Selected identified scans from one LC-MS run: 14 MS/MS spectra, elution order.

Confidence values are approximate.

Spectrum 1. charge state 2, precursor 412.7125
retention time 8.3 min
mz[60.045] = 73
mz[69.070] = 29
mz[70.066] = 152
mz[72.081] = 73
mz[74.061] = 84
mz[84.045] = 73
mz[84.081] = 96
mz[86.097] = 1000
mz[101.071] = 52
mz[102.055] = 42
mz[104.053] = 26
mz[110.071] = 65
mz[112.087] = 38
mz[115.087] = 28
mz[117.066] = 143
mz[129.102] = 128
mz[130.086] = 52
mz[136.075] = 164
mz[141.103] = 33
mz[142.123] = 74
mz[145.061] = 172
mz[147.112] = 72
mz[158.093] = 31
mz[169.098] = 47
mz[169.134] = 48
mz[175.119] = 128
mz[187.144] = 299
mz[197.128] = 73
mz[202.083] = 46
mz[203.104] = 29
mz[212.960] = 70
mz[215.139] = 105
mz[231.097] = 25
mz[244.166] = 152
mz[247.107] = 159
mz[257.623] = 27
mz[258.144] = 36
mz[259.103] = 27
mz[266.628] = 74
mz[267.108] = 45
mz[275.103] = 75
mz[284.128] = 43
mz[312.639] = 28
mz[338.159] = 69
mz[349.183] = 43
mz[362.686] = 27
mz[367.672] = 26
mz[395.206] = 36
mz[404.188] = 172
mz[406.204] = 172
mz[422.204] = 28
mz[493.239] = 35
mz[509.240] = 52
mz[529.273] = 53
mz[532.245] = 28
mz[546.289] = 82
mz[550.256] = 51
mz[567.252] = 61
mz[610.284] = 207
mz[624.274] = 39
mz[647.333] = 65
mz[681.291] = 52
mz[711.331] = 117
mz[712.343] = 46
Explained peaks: 86.097 (L/I immonium), 187.144 (a2), 610.284 (y5), 129.102 (y1-H2O), 711.331 (y6), 215.139 (b2), 84.081 (K-NH3 immonium), 74.061 (T immonium), 546.289 (y5-CH4SO), 84.045 (Q-NH3 immonium), 197.128 (b2-H2O), 60.045 (S immonium), 147.112 (y1), 647.333 (y6-CH4SO), 509.240 (y4), 130.086 (y1-NH3), 101.071 (Q immonium), 550.256 (b5), 258.144 (y2-NH3), 422.204 (y3), 532.245 (b5-H2O), 104.053 (M immonium)
Match: ITTSM[+15.9949]QK (almost certain)
Modifications: oxidation on M5
Formula: C33H61N9O13S
Precursor error: -0.6 ppm
Neutral mass: 823.410 Da
Residues whose order the peaks leave open: none

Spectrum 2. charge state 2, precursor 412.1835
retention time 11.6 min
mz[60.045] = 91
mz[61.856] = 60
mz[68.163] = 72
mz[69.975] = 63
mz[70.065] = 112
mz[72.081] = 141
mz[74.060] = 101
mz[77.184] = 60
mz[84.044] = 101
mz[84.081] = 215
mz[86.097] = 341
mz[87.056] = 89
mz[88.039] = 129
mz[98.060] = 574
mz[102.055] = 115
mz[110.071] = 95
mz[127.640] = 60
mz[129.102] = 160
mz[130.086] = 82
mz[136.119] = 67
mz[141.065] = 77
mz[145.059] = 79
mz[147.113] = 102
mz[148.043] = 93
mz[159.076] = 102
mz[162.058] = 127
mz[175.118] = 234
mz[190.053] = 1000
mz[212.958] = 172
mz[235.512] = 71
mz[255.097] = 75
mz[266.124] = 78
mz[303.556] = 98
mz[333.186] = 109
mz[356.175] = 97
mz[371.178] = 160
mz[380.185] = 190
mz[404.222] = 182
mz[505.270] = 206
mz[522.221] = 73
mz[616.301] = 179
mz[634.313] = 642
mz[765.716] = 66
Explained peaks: 190.053 (b1), 634.313 (y6), 175.118 (y1), 505.270 (y5), 380.185 (precursor-CH4SO++), 404.222 (y4), 616.301 (y6-H2O), 162.058 (a1), 102.055 (E immonium), 333.186 (y3), 74.060 (T immonium), 84.044 (E-H2O immonium), 60.045 (S immonium), 255.097 (b2-CH4SO)
Match: [+42.0106]-M[+15.9949]ETAASR (almost certain)
Modifications: acetylation on the N-terminus and oxidation on M1
Formula: C31H54N10O14S
Precursor error: -2.1 ppm
Neutral mass: 822.352 Da
Residues whose order the peaks leave open: A5-S6

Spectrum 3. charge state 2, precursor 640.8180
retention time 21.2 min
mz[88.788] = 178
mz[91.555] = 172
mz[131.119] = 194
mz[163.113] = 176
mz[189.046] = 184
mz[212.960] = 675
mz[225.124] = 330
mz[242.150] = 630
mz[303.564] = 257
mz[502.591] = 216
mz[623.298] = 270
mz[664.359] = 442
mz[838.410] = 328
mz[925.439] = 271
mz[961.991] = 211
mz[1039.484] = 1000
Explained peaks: 1039.484 (y9), 242.150 (b2), 664.359 (y6), 225.124 (b2-NH3), 838.410 (y7), 925.439 (y8)
Match: LQNSC[+71.0371]TSSITR (highly likely)
Modifications: propionamide on C5
Formula: C50H89N17O20S
Precursor error: +1.9 ppm
Neutral mass: 1279.621 Da
Residues whose order the peaks leave open: L1-Q2, T6-R11

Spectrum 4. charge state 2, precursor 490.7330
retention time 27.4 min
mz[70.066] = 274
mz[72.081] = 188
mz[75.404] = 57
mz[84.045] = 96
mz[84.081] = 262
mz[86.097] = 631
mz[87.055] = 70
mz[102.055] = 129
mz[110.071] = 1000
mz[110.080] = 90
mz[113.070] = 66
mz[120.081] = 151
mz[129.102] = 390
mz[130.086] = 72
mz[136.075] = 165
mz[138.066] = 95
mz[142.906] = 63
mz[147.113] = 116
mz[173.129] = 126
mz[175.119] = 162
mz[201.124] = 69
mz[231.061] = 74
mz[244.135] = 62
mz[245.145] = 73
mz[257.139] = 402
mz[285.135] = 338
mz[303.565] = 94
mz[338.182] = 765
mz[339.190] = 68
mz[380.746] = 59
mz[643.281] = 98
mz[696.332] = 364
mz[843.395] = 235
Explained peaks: 110.071 (H immonium), 338.182 (y2), 257.139 (a2), 696.332 (y6), 285.135 (b2), 843.395 (y7), 72.081 (V immonium), 136.075 (Y immonium), 175.119 (y1), 120.081 (F immonium), 643.281 (b6)
Match: HFGSVDYR (almost certain)
Modifications: none
Formula: C44H61N13O13
Precursor error: +0.3 ppm
Neutral mass: 979.451 Da
Residues whose order the peaks leave open: G3-D6

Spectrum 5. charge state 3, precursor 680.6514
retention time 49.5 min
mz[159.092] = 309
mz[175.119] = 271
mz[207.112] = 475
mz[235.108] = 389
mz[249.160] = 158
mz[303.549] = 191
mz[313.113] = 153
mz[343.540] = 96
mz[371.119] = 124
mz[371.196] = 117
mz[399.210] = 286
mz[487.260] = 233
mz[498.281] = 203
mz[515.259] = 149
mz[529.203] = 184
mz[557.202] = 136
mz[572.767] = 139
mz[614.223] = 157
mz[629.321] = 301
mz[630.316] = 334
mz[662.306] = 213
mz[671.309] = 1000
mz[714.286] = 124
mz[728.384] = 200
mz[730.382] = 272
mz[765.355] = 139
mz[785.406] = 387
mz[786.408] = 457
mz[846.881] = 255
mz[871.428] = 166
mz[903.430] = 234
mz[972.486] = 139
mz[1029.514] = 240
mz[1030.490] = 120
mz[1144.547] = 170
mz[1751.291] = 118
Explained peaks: 207.112 (a2), 235.108 (b2), 730.382 (y8), 175.119 (y1), 846.881 (y16++), 903.430 (y17++), 487.260 (y5), 871.428 (y17-CH4SO++), 765.355 (y15++)
Match: AYLYM[+15.9949]DEAHSIGSVGPTGR (highly likely)
Modifications: oxidation on M5
Formula: C88H134N24O30S
Precursor error: -4.6 ppm
Neutral mass: 2038.932 Da
Residues whose order the peaks leave open: A1-Y2, M5-I11, G12-V14, G15-G18

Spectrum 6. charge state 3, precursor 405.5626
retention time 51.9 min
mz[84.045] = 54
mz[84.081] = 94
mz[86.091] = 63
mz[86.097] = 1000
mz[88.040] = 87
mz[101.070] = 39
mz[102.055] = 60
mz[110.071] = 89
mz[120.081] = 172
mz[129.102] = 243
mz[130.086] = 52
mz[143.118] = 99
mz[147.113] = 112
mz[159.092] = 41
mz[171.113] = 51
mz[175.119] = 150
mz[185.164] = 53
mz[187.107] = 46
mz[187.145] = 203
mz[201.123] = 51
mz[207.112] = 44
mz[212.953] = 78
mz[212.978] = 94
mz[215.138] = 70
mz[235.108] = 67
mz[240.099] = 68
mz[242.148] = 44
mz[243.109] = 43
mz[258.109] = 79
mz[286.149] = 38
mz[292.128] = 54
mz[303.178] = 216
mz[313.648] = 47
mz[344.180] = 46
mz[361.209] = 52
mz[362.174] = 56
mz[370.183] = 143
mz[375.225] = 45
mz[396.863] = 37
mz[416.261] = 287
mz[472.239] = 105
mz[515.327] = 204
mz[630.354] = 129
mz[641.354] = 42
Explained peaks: 86.097 (L/I immonium), 416.261 (y3), 303.178 (y2), 515.327 (y4), 187.145 (a2), 175.119 (y1), 630.354 (y5), 472.239 (b4), 88.040 (D immonium), 258.109 (int. EQ), 215.138 (b2), 240.099 (int. EQ-H2O), 102.055 (E immonium), 84.045 (E-H2O immonium), 344.180 (b3), 242.148 (int. QI), 101.070 (Q immonium), 286.149 (y2-NH3)
Match: TLEQIDVIQR (almost certain)
Modifications: none
Formula: C52H91N15O18
Precursor error: -0.6 ppm
Neutral mass: 1213.666 Da
Residues whose order the peaks leave open: T1-L2

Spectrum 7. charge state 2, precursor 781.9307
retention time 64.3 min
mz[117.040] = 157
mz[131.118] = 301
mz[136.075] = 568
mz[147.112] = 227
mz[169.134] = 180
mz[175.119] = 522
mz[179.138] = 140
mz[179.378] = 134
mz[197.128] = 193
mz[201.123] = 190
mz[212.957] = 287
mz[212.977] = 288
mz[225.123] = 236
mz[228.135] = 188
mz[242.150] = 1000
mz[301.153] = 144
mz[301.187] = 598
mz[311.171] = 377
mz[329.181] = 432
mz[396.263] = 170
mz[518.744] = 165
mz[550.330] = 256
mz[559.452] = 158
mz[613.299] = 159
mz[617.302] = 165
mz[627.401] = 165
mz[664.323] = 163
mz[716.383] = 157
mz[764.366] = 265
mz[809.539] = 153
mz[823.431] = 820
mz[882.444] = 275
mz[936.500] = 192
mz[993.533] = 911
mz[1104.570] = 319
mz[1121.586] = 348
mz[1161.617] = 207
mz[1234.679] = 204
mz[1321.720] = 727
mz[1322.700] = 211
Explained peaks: 242.150 (b2), 993.533 (y9), 823.431 (y7), 1321.720 (y12), 301.187 (a3), 136.075 (Y immonium), 175.119 (y1), 329.181 (b3), 311.171 (b3-H2O), 1121.586 (y10), 1104.570 (y10-NH3), 550.330 (y4), 225.123 (b2-NH3), 1234.679 (y11), 201.123 (int. SL), 228.135 (int. GIG), 716.383 (y13-H2O++)
Match: LQSLQGIGTDVYLR (almost certain)
Modifications: none
Formula: C69H115N19O22
Precursor error: +0.3 ppm
Neutral mass: 1561.847 Da
Residues whose order the peaks leave open: L1-Q2, G6-I7, G8-D10, V11-L13

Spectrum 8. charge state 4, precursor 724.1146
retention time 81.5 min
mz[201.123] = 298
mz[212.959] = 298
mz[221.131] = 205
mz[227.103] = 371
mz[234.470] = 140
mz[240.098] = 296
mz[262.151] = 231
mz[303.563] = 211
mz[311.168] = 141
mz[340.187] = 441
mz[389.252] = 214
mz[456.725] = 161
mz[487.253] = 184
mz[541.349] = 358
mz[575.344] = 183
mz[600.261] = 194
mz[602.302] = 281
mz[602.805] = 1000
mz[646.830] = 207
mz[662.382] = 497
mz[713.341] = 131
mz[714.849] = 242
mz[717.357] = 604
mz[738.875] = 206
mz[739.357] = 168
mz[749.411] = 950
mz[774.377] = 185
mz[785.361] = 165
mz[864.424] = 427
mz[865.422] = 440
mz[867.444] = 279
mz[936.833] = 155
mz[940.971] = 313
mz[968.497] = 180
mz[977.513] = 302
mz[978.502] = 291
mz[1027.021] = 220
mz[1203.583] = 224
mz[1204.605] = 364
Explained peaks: 749.411 (y7), 662.382 (y6), 940.971 (y17++), 977.513 (y9), 240.098 (b2-NH3), 867.444 (y16++), 1203.583 (b22++), 1027.021 (y19++), 389.252 (y3), 738.875 (y13++), 600.261 (b5), 575.344 (y5), 713.341 (b6)
Match: QQVEDLQATFSGIHSFQDLSSSVLTR (highly likely)
Modifications: none
Formula: C125H197N35O44
Precursor error: +1.4 ppm
Neutral mass: 2892.429 Da
Residues whose order the peaks leave open: Q1-D5, A8-T9, S11-I13, H14-Q17, D18-L19, L24-R26

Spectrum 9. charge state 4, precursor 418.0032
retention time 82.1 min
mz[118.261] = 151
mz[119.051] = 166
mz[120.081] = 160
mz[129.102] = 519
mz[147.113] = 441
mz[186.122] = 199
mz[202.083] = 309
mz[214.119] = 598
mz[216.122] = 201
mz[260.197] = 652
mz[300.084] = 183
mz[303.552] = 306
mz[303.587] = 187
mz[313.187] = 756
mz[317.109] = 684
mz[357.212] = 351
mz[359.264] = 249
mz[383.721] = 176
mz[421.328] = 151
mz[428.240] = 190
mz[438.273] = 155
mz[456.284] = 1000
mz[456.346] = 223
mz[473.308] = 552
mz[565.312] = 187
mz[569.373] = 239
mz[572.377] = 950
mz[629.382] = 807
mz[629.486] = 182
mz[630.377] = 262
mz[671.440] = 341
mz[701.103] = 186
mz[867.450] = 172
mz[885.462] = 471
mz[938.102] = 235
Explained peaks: 456.284 (b4), 572.377 (y5), 313.187 (int. VVN), 317.109 (int. SND), 260.197 (y2), 214.119 (int. VN), 473.308 (y4), 129.102 (y1-H2O), 885.462 (b8), 147.113 (y1), 357.212 (b3), 671.440 (y6), 202.083 (int. SN), 359.264 (y3), 569.373 (b5), 186.122 (int. VN-CO), 867.450 (b8-H2O), 438.273 (b4-H2O)
Match: KLDVLSNDLVVNVLK (almost certain)
Modifications: none
Formula: C75H133N19O23
Precursor error: +0.9 ppm
Neutral mass: 1667.984 Da
Residues whose order the peaks leave open: K1-D3, S6-D8

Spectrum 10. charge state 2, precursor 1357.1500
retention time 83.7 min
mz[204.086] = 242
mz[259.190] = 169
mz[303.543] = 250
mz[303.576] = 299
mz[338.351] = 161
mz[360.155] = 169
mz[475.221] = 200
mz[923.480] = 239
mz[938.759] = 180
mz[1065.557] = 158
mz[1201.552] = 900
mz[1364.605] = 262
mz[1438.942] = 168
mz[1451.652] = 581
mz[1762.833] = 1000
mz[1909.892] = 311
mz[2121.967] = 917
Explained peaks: 1762.833 (y15), 2121.967 (y18), 1201.552 (y10), 1451.652 (y12), 1909.892 (y16), 1364.605 (y11), 360.155 (b3-H2O)
Match: VDYLTPDFPTLSYPNYYSLMTGR (highly likely)
Modifications: none
Formula: C126H181N27O38S
Precursor error: +2.7 ppm
Neutral mass: 2712.285 Da
Residues whose order the peaks leave open: V1-T5, P6-D7, P9-L11, P14-R23

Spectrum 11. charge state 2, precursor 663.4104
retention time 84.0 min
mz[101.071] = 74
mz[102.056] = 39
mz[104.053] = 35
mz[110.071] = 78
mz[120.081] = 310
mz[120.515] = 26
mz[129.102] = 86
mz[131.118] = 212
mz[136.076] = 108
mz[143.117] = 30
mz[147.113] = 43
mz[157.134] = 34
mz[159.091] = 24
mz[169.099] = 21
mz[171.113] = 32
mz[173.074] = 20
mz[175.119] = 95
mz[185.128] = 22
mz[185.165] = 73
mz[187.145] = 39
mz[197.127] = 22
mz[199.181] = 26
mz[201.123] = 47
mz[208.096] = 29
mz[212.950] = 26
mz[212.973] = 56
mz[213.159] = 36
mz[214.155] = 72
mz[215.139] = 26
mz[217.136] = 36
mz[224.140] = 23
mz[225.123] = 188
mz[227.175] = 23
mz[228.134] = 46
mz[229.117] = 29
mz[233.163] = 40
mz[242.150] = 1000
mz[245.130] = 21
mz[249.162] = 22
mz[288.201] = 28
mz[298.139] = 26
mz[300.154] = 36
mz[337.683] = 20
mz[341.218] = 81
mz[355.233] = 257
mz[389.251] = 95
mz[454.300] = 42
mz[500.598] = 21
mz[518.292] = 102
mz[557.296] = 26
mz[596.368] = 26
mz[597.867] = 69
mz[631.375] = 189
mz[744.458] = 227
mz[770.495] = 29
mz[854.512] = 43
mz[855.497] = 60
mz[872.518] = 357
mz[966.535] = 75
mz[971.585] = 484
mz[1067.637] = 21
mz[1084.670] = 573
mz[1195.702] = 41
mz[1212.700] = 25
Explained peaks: 242.150 (b2), 1084.670 (y9), 971.585 (y8), 872.518 (y7), 355.233 (b3), 744.458 (y6), 631.375 (y5), 225.123 (b2-NH3), 518.292 (y4), 175.119 (y1), 389.251 (y3), 341.218 (int. QIV), 101.071 (Q immonium), 185.165 (int. IV-CO), 214.155 (a2), 597.867 (y10-H2O++), 855.497 (y7-NH3), 228.134 (int. VQ), 854.512 (y7-H2O), 454.300 (b4), 1195.702 (y10-NH3), 102.056 (E immonium), 187.145 (int. TL-CO), 213.159 (int. IV), 288.201 (y2), 215.139 (int. TL), 199.181 (int. LL-CO), 227.175 (int. LL), 224.140 (b2-H2O), 197.127 (int. TL-H2O), 1067.637 (y9-NH3)
Match: IQIVQLLETLR (almost certain)
Modifications: none
Formula: C60H108N16O17
Precursor error: -1.2 ppm
Neutral mass: 1324.806 Da
Residues whose order the peaks leave open: I1-Q2

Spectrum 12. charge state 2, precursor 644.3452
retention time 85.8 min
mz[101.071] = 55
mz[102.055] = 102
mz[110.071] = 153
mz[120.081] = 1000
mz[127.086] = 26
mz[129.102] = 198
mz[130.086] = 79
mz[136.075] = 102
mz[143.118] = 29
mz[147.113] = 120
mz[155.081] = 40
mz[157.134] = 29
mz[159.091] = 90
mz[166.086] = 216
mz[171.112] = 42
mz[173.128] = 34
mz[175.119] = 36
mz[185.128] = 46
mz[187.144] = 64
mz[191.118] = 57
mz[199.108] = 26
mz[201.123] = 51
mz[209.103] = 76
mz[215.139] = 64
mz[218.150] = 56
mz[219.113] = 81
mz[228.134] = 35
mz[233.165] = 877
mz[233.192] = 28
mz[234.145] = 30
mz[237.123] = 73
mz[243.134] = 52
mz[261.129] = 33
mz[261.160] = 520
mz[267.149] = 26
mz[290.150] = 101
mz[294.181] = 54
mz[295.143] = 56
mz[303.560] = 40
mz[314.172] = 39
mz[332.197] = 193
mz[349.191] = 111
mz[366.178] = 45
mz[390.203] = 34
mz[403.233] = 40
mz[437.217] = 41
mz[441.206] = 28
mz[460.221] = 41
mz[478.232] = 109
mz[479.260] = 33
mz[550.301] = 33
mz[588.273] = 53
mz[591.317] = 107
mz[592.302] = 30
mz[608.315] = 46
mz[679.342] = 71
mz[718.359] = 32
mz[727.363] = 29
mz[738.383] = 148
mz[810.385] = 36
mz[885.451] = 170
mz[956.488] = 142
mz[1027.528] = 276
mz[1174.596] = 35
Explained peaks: 120.081 (F immonium), 233.165 (a2), 261.160 (b2), 1027.528 (y9), 129.102 (y1-H2O), 332.197 (b3), 885.451 (y7), 738.383 (y6), 956.488 (y8), 147.113 (y1), 349.191 (y3), 478.232 (y4), 591.317 (y5), 102.055 (E immonium), 290.150 (int. FAA), 219.113 (int. FA), 130.086 (y1-NH3), 215.139 (int. LE-CO), 191.118 (int. FA-CO), 218.150 (y2), 295.143 (int. FF), 243.134 (int. LE), 201.123 (y2-NH3), 366.178 (int. AFF), 437.217 (int. FAAF), 460.221 (y4-H2O), 403.233 (b4), 1174.596 (y10), 390.203 (int. FLE), 550.301 (b5), 267.149 (int. FF-CO)
Match: LFAAFFLEMAK (almost certain)
Modifications: none
Formula: C64H94N12O14S
Precursor error: +2.0 ppm
Neutral mass: 1286.676 Da
Residues whose order the peaks leave open: none

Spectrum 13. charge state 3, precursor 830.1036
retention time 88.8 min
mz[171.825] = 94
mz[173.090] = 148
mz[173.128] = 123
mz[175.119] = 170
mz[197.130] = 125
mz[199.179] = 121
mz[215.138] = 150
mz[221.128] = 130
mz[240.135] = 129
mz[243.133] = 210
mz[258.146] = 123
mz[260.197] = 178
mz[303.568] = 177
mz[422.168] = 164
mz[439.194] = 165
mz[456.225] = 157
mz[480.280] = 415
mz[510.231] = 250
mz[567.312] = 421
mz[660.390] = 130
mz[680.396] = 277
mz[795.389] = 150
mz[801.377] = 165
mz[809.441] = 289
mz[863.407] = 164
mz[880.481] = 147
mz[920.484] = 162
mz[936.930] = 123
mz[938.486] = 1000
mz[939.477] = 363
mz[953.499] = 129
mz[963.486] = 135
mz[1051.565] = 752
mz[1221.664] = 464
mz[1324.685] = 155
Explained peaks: 938.486 (y8), 1051.565 (y9), 1221.664 (y11), 567.312 (y5), 480.280 (y4), 809.441 (y7), 680.396 (y6), 510.231 (b6-NH3), 243.133 (int. EL), 260.197 (y2), 439.194 (b5-NH3), 456.225 (b5), 215.138 (int. EL-CO), 240.135 (int. ISG-H2O), 258.146 (int. ISG)
Match: GGNNLAAELEANLGLIEEISGYLK (highly likely)
Modifications: none
Formula: C109H178N28O38
Precursor error: +1.3 ppm
Neutral mass: 2487.289 Da
Residues whose order the peaks leave open: G1-L5, A6-L13, G14-L15, G21-Y22, L23-K24

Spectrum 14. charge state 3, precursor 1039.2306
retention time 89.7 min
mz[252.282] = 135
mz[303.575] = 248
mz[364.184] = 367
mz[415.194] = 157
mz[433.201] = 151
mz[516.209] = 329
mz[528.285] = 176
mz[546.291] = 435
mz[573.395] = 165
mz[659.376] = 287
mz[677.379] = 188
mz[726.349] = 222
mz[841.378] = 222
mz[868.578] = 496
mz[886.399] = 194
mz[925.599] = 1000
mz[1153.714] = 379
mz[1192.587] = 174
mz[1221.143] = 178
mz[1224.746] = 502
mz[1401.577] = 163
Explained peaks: 925.599 (y9), 1224.746 (y12), 868.578 (y8), 546.291 (b5-H2O), 1153.714 (y11), 364.184 (b3), 516.209 (int. PM[+15.9949]GDV), 659.376 (b6-H2O), 677.379 (b6), 1192.587 (b11), 573.395 (y5)
Match: SYLLSLPM[+15.9949]GDVPIDGMSVADLGPVVLSLLK (highly likely); or SYLLSLPMGDVPIDGM[+15.9949]SVADLGPVVLSLLK (less likely)
Positional isomers that this scan does not fully resolve.
Modifications: oxidation on M8
Formula: C141H235N31O43S2
Precursor error: +3.3 ppm
Neutral mass: 3114.670 Da
Residues whose order the peaks leave open: S1-L3, L4-L6, P7-V11, P12-V18, D20-L21, P23-V25, L26-K30

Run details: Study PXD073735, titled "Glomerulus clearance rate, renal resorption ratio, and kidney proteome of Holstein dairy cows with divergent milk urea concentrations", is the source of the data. The biological source of the sample is Bos taurus. Conditions of this sample: strain: German Holstein; material: kidney cortex and medulla; medium: total mixed ration, 15% crude protein. Proteolysis: trypsin. The data come from Q Exactive HF.